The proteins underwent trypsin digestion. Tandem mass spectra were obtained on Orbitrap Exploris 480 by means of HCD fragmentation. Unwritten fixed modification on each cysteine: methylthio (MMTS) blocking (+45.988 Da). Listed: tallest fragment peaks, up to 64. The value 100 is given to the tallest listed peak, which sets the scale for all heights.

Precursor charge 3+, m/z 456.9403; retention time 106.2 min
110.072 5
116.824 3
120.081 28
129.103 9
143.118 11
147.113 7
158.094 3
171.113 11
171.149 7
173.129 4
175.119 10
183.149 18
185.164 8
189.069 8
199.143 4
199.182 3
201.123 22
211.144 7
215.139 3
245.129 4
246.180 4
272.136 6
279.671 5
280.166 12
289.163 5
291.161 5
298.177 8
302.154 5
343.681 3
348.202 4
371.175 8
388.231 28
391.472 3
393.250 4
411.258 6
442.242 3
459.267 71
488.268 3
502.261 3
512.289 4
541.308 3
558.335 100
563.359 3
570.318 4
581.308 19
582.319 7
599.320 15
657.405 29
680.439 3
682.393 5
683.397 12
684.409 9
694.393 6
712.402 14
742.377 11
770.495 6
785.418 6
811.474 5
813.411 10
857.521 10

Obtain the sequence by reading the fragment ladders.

The precursor has m/z 456.9403 and charge 3+, which gives a neutral mass of 1367.799 Da.

y-ion ladder, read starting at the C-terminus, from H2O plus a proton (19.018):
y1 175.119: +156.101 = R
y2 289.163: +114.044 = N
y3 388.231: +99.068 = V
y4 459.267: +71.036 = A
y5 558.335: +99.068 = V
y6 657.405: +99.070 = V
y7 770.495: +113.090 = L/I
y8 857.521: +87.026 = S
Whole peptide (MH+) minus the last y ion: 511.29 = a gap that this step does not resolve

Here is the b series, read from the N-terminus and starting from a proton (1.007):
b2 189.069: +188.062 = a gap that may be G + M, or S + T (this step gives no order)
b3 302.154: +113.085 = L/I
b5 512.289: +210.135 = a gap that may be L/I + P (this step gives no order)
b6 599.320: +87.031 = S
b7 712.402: +113.082 = L/I
b8 811.474: +99.072 = V

These singly charged ions give only part of the sequence: <gap 188.062>L<gap 210.135>SLVVAVNR. L is written for L/I.

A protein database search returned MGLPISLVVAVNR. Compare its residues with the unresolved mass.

188.062 = MG (calculated 188.062)
210.135 = PI (calculated 210.137)
Total: 1367.796 Da calculated, 1367.799 Da from the precursor.

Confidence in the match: very strong, 99%
Fragment annotation: y1 at 175.119, y2 at 289.163, y3 at 388.231, y4 at 459.267, y5 at 558.335, y5++ at 279.671, y6 at 657.405, y7 at 770.495, y8 at 857.521, b2 at 189.069, b3 at 302.154, b5 at 512.289, b6 at 599.320, b7 at 712.402, b8 at 811.474, y1-NH3 at 158.094, y2-NH3 at 272.136, y4-NH3 at 442.242, y5-NH3 at 541.308, b6-H2O at 581.308, b7-H2O at 694.393, a7 at 684.409, internal GL-CO at 143.118, internal GL at 171.113, internal VV-CO at 171.149, internal IS-CO at 173.129, internal LP-CO at 183.149, internal VV at 199.143, internal IS at 201.123, internal LP at 211.144, internal PIS-H2O at 280.166, internal PIS at 298.177, internal LPIS at 411.258